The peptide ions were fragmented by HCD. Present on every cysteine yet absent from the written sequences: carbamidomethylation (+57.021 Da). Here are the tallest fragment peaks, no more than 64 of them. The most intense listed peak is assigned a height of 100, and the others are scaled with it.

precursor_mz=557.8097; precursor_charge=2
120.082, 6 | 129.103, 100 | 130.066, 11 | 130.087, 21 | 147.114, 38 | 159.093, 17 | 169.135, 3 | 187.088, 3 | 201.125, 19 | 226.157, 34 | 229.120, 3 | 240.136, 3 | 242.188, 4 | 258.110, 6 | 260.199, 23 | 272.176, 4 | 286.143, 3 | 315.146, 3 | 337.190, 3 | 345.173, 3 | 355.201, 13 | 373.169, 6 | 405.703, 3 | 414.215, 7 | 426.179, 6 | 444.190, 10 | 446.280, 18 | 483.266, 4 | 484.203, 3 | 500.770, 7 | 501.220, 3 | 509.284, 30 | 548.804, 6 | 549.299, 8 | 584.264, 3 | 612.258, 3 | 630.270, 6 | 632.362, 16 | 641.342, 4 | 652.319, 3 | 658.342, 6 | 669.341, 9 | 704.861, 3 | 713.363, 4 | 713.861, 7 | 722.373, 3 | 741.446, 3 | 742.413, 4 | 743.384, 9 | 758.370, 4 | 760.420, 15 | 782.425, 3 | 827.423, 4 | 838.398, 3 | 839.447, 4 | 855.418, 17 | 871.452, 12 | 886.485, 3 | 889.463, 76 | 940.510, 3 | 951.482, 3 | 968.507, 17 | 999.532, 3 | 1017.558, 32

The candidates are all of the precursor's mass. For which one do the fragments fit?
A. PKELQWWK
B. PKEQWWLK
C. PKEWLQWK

Choice B, PKEQWWLK.

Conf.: 99%
Peaks accounted for: 147.114 y1 +K, 260.199 y2 +L, 446.280 y3 +W, 632.362 y4 +W, 760.420 y5 +Q, 889.463 y6 +E, 1017.558 y7 +K, 509.284 y7++, 226.157 b2 +PK, 355.201 b3 +E, 669.341 b5 +QW, 855.418 b6 +W, 968.507 b7 +L, 129.103 y1-H2O, 130.087 y1-NH3, 242.188 y2-H2O, 871.452 y6-H2O, 500.770 y7-NH3++, 337.190 b3-H2O, 652.319 b5-NH3, 838.398 b6-NH3, 951.482 b7-NH3, 641.342 a5, 827.423 a6, 940.510 a7, 548.804 parent-H2O++, 549.299 parent-NH3++, 258.110 EQ internal, 315.146 QW internal, 345.173 WW-CO internal, 373.169 WW internal, 426.179 EQW-H2O internal, 444.190 EQW internal, 630.270 EQWW internal, 159.093 imm W